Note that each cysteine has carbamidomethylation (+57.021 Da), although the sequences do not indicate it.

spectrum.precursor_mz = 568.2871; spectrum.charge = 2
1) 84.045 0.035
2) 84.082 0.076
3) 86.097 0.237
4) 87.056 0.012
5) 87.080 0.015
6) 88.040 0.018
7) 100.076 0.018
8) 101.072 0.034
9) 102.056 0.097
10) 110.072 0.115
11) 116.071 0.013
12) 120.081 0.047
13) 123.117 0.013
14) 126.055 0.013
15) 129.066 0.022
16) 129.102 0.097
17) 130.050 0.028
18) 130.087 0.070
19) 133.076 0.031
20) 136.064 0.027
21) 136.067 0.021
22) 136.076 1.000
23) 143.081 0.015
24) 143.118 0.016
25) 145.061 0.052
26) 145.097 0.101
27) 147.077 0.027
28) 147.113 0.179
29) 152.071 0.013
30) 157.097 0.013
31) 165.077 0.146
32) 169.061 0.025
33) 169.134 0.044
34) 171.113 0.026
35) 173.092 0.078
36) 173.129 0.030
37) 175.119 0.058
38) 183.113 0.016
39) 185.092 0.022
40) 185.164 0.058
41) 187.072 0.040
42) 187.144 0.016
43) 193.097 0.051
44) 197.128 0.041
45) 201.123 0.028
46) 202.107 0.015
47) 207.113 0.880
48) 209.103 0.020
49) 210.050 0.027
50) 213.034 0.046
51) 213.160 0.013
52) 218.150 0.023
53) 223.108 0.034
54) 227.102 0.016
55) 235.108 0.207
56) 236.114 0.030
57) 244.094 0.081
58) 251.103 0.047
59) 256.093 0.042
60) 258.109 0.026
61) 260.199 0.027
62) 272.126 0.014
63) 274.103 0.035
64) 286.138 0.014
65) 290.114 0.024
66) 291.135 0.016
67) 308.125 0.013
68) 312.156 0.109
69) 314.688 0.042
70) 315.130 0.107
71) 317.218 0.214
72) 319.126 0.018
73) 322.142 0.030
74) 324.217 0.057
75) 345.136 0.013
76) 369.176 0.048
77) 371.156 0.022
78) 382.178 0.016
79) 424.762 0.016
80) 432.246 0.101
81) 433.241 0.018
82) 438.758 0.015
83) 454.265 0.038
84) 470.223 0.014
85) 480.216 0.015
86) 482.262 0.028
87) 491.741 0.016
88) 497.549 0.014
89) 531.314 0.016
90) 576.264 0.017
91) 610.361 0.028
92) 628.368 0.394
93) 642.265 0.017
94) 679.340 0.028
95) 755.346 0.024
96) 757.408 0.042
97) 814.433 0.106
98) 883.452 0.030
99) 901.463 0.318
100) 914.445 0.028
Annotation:
147.113	y1
260.199	y2
317.218	y3
432.246	y4
531.314	y5
628.368	y6
314.688	y6^2+
757.408	y7
814.433	y8
901.463	y9
235.108	b2
322.142	b3
129.102	y1-H2O
130.087	y1-NH3
610.361	y6-H2O
883.452	y9-H2O
207.113	a2
143.118	internal GL-CO
145.061	internal SG
169.061	internal GE-H2O
169.134	internal PV-CO
171.113	internal GL
187.072	internal GE
197.128	internal PV
223.108	internal YS-CO
227.102	internal EP
251.103	internal YS
256.093	internal SGE-H2O
272.126	internal VDG
274.103	internal SGE
286.138	internal DGL
290.114	internal YSG-H2O
308.125	internal YSG
312.156	internal PVD
369.176	internal PVDG
371.156	internal SGEP
482.262	internal PVDGL
84.045	Imm-E-H2O
84.082	Imm-K-NH3
86.097	Imm-L/I
88.040	Imm-D
102.056	Imm-E
136.076	Imm-Y
236.114	b2 isotope
Leading candidate: AYSGEPVDGLK, 99%
Calculated monoisotopic mass: 1134.5557 Da; Backbone bonds with an ion: 9 of 10; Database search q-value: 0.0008; Observed mass: 1134.560 Da; Termini: one end was not made by the enzyme; Stretches of unproven order: A1-Y2

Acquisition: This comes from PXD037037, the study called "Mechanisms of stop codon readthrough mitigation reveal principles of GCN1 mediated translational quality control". The study's record names Caenorhabditis elegans and Homo sapiens. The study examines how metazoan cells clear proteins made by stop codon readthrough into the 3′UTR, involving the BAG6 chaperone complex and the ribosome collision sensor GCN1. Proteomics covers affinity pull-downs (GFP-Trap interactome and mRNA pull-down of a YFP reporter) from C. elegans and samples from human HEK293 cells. The digestion used trypsin. Spectra from Q Exactive HF, fragmentation method HCD.